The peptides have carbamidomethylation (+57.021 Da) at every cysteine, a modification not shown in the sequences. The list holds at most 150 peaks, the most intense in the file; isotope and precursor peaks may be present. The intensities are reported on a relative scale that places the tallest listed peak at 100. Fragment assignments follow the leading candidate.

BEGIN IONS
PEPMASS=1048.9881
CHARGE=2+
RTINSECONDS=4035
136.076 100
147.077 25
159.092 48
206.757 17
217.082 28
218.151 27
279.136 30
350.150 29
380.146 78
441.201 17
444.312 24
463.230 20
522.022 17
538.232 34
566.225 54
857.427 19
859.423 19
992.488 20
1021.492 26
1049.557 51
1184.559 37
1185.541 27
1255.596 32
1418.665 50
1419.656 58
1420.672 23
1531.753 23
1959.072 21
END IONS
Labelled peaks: none
Peptide call: not identified

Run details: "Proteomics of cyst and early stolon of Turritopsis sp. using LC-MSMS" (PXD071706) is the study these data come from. Experimental condition: organism: Turritopsis sp; material: cyst; treatment: mechanical injury. Enzymatic digestion was performed using trypsin. Instrument: LTQ Orbitrap (fragmentation by HCD).